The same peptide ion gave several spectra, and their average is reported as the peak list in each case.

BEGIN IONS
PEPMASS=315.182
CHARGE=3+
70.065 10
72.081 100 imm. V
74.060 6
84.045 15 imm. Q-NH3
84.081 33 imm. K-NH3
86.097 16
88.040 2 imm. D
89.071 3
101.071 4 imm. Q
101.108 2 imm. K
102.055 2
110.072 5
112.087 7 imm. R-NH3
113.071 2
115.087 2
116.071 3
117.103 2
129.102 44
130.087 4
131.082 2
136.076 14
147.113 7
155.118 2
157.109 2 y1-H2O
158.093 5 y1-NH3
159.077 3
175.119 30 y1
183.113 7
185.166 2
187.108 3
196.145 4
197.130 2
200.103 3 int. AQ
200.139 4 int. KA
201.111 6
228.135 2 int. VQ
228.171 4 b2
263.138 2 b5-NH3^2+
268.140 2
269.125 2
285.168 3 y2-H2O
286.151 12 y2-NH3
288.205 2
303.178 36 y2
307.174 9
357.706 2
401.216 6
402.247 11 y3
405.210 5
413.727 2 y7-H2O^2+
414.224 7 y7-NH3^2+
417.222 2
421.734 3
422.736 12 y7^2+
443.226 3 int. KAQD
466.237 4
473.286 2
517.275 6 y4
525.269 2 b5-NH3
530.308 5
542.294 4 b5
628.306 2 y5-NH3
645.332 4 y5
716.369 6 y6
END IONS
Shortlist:
1) VKAQDVQR (prob. 99%)
Mods: none
Elemental formula: C39H70N14O13
Calculated mass: 942.5247 Da
Bonds covered: 7 of 7
From protein: Large ribosomal subunit protein bL25 (rplY, P68919)
Location: 72-79
Order taken from the database: none

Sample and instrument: The sample was sourced from Escherichia coli. Fragmentation method: HCD.